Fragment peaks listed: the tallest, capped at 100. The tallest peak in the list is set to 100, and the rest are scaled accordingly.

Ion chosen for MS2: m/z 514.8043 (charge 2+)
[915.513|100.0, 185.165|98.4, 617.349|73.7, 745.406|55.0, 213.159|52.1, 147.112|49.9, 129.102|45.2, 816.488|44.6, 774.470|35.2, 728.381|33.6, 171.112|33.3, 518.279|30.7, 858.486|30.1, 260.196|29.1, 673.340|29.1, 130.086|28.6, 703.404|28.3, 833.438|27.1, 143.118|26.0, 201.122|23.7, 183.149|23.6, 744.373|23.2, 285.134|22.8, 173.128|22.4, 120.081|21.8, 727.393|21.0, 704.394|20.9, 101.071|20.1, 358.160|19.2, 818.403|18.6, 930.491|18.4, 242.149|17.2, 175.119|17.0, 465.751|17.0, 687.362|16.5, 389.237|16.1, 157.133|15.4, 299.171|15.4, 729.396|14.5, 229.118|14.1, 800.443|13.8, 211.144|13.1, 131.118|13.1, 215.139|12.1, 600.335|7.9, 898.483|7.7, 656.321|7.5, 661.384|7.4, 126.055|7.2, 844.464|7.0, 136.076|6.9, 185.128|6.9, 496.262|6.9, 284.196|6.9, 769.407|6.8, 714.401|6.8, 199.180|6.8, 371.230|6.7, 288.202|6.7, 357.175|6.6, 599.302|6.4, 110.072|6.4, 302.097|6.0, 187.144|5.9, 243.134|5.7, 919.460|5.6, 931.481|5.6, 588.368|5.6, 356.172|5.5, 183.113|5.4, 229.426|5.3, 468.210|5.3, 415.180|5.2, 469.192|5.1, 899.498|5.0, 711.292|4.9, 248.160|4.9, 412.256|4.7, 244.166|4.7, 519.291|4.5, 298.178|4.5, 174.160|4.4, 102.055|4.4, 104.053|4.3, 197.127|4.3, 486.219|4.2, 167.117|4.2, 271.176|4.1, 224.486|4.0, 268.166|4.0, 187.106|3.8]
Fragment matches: 915.513 [y8]; 617.349 [y5]; 745.406 [y6]; 147.112 [y1]; 129.102 [y1-18]; 728.381 [y6-17]; 171.112 [b2]; 518.279 [y4]; 858.486 [y7]; 260.196 [y2]; 130.086 [y1-17]; 143.118 [a2]; 727.393 [y6-18]; 101.071 [Q immonium]; 358.160 [int. VEE]; 389.237 [y3]; 299.171 [int. GLQ]; 898.483 [y8-17]; 284.196 [b3]; 769.407 [b7]; 371.230 [y3-18]; 357.175 [int. QVE]; 412.256 [b4]; 102.055 [E immonium]; 486.219 [int. QVEE]
Rank 1: LGLQVEEIK (0.99)
Modifications: none
Elemental formula: C46H81N11O15
Calculated mass: 1027.5914 Da
Error: +2.6 ppm
Explained intensity: 43%
Source protein: Thiol:disulfide interchange protein (VC_2418, Q9KPF0)
Species: Vibrio cholerae
Precursor neutral mass: 1027.594 Da
Residues the ladder does not order: none

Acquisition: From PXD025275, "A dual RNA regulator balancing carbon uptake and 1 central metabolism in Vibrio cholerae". The sample under study is from Vibrio cholerae O1 biovar El Tor str. N16961. Sample details: material: cell lysate immunoprecipitate; genotype: wild type with SPA-tagged vcdP over-expression plasmid; treatment: anti-FLAG pull-down; medium: LB; time: mid-log phase. Digestion: trypsin. The fragmentation method was HCD, and the measurements were made on Q Exactive Plus.